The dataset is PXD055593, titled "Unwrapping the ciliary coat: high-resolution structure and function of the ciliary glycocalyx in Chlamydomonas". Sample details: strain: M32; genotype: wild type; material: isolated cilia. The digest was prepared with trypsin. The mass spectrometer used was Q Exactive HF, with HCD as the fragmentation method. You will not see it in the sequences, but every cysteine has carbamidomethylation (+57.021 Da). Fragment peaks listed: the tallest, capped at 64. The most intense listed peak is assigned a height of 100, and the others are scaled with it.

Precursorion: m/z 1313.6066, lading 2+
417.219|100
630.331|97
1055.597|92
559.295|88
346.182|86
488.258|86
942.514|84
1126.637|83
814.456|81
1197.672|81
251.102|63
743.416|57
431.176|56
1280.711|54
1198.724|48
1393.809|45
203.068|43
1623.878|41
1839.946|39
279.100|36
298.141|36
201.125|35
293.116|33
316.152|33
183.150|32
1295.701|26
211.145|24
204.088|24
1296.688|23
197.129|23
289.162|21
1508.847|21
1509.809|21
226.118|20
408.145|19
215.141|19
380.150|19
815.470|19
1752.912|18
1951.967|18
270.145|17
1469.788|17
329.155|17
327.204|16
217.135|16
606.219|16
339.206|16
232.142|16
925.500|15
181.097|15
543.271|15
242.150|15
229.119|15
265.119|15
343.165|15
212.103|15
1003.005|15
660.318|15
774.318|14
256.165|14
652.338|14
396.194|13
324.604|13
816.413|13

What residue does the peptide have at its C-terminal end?
That is arginine (R).

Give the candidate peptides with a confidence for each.
DSLDYESEDDLM(ox)AALQALAAAAGGGR
Probability correct: 99%

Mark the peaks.
m/z 201.125: internal SL
m/z 203.068: b2+
m/z 229.119: internal LD
m/z 232.142: y2+
m/z 242.150: internal LQ
m/z 251.102: internal DY-CO
m/z 256.165: internal AAL
m/z 265.119: internal YE-CO
m/z 279.100: internal DY
m/z 289.162: y3+
m/z 293.116: internal YE
m/z 298.141: b3-H2O+
m/z 316.152: b3+
m/z 327.204: internal ALAA
m/z 329.155: y4-NH3+
m/z 346.182: y4+
m/z 417.219: y5+
m/z 431.176: b4+
m/z 488.258: y6+
m/z 559.295: y7+
m/z 630.331: y8+
m/z 743.416: y9+
m/z 814.456: y10+
m/z 925.500: y11-NH3+
m/z 942.514: y11+
m/z 1055.597: y12+
m/z 1126.637: y13+
m/z 1197.672: y14+
m/z 1280.711: y15-CH4SO+

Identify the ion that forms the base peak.
m/z: 417.219 | Ion: y5+ | Description: the last 5 residues (AGGGR), charge 1+

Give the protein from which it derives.
Uncharacterized protein (CHLRE_11g482001v5, A0A2K3D8S7), residues 665 to 690.

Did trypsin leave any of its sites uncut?
It has none.